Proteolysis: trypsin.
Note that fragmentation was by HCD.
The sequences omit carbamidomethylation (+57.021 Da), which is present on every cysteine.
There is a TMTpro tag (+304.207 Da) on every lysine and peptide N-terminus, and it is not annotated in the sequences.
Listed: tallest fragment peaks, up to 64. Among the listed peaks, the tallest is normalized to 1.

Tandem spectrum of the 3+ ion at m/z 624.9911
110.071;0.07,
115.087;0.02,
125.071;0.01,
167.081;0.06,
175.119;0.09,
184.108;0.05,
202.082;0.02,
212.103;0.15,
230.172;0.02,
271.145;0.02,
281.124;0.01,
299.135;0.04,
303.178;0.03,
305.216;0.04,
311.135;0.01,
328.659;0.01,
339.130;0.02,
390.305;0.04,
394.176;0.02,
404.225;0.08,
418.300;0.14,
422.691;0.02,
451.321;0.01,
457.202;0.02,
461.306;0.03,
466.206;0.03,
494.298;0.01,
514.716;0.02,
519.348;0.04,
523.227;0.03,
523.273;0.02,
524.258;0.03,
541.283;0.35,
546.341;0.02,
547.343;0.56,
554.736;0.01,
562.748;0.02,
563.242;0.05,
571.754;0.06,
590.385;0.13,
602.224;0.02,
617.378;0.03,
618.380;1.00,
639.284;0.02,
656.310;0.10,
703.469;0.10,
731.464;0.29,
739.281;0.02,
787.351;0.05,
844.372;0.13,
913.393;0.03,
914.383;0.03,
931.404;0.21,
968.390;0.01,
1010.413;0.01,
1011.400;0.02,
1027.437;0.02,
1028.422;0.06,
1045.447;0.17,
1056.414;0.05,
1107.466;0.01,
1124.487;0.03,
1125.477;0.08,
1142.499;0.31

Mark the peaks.
175.119 y_1 | 303.178 y_2 | 404.225 y_3 | 541.283 y_4 | 271.145 y_4^2 | 656.310 y_5 | 328.659 y_5^2 | 787.351 y_6 | 394.176 y_6^2 | 844.372 y_7 | 422.691 y_7^2 | 931.404 y_8 | 466.206 y_8^2 | 1045.447 y_9 | 523.227 y_9^2 | 1142.499 y_10 | 571.754 y_10^2 | 418.300 b_1 | 547.343 b_2 | 618.380 b_3 | 731.464 b_4 | 523.273 y_4-18 | 524.258 y_4-17 | 639.284 y_5-17 | 913.393 y_8-18 | 914.383 y_8-17 | 457.202 y_8-18^2 | 1027.437 y_9-18 | 1028.422 y_9-17 | 514.716 y_9-17^2 | 1124.487 y_10-18 | 1125.477 y_10-17 | 562.748 y_10-18^2 | 563.242 y_10-17^2 | 390.305 a_1 | 519.348 a_2 | 590.385 a_3 | 703.469 a_4 | 184.108 internal PN-28 | 202.082 internal NS | 212.103 internal PN | 281.124 internal PNS-18 | 299.135 internal PNS | 602.224 internal PNSGMD | 110.071 imm. H | 305.216 whole tag

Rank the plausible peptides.
LEAIPNSGMDHTQR (99%)

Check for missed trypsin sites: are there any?
No, none.

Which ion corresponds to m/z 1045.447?
It is y_9 at m/z 1045.447: the last 9 residues (NSGMDHTQR), charge 1+.

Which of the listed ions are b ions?
b1, b2, b3 and b4.